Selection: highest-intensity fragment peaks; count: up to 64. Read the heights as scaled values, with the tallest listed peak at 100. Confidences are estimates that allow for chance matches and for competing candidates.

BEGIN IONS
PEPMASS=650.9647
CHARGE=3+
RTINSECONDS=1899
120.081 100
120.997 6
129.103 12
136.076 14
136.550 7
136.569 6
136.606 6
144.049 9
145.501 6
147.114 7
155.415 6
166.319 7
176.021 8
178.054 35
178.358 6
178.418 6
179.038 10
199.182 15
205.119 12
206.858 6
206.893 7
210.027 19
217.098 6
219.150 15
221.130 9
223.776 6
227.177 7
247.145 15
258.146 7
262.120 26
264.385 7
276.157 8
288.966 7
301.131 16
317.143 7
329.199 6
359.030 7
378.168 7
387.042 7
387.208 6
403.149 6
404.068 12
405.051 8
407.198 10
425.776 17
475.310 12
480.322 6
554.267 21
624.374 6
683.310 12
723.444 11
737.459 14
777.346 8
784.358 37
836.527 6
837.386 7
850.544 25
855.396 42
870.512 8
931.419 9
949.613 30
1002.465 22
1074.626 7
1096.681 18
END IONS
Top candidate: FNLTGEDATFATEFMEK
How sure: secure
Not ruled out: none close
Monoisotopic mass: 1949.8717 Da
Error: +0.3 ppm
Matched intensity: 41%
Bond coverage: 10 of 16
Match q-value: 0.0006
Precursor neutral mass: 1949.872 Da
Order not fixed by the main ion series: F1-N2, L3-D7, A8-T9
Fragment ions: 120.081 [F immonium]; 129.103 [y1-H2O]; 147.114 [y1]; 258.146 [y2-H2O]; 262.120 [b2]; 276.157 [y2]; 378.168 [internal TEF]; 403.149 [internal TGED]; 407.198 [y3]; 554.267 [y4]; 683.310 [y5]; 777.346 [b7]; 784.358 [y6]; 837.386 [y7-H2O]; 855.396 [y7]; 931.419 [b9-H2O]; 1002.465 [y8]

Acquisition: Sample species: Candidatus Kuenenia stuttgartensis. French press lysis, SEC (Superdex 200, 100 mM ammonium bicarbonate), GAPDH internal standard, DTT/IAA, trypsin digestion, C18 desalting, nano-LC-MS/MS on Orbitrap Fusion, 60 min gradient. Enzymatic digestion was performed using trypsin. Acquisition details: instrument Orbitrap Fusion, fragmentation HCD.